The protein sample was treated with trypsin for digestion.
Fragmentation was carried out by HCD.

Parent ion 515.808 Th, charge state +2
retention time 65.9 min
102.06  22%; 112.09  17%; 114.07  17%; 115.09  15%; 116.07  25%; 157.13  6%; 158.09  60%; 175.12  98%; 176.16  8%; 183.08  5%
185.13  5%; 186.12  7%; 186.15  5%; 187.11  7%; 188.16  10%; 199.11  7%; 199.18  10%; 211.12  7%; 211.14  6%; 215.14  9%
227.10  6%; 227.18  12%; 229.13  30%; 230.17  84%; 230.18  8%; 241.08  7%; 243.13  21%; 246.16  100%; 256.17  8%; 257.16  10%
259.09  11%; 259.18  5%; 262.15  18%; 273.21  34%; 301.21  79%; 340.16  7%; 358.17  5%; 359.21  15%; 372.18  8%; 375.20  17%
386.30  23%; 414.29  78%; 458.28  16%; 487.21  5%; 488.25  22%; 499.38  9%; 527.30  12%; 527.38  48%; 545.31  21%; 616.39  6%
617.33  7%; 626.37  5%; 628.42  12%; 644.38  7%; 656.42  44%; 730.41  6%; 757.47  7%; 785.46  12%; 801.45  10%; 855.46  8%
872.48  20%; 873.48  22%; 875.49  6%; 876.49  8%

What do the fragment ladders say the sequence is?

In neutral form, the 2+ precursor at m/z 515.808 has a mass of 1029.601 Da.

We read the y series from the C-terminus, starting from water plus a proton (19.018):
y1 175.12: +156.10 = R
y2 246.16: +71.04 = A
y3 375.20: +129.04 = E
y5 617.33: +242.13 = possibly E + L/I
y6 730.41: +113.08 = L/I
Gap from the last y ion to MH+: 300.20 = A with the terminal +229.16

From a start of one proton (1.007), the b ions read from the N-terminal end:
b1 301.21: +300.20 = A with the terminal +229.16
b2 414.29: +113.08 = L/I
b3 527.38: +113.09 = L/I
b4 656.42: +129.04 = E
b5 785.46: +129.04 = E
Going from the last b ion to the whole peptide (MH+ minus water): 227.14 = possibly A + R, or L/I + N, or Q + V

The peptide (tmt)-AILEEAR is the match, with a theoretical mass of 1029.602 Da. The steps do not tell L from I, so the letters chosen there are not shown by the ladders.

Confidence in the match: firm, 99%
Fragment ions:
102.06	imm(E)
112.09	imm(R-NH3)
158.09	y1-NH3
175.12	y1
199.18	internal-IL-CO
215.14	internal-LE-CO
227.18	internal-IL
229.13	y2-NH3
230.17	whole tag
241.08	internal-EE-H2O
243.13	internal-LE
246.16	y2
259.09	internal-EE
273.21	a1
301.21	b1
358.17	y3-NH3
372.18	internal-LEE
375.20	y3
386.30	a2
414.29	b2
487.21	y4-NH3
499.38	a3
527.38	b3
617.33	y5
628.42	a4
656.42	b4
730.41	y6
757.47	a5
785.46	b5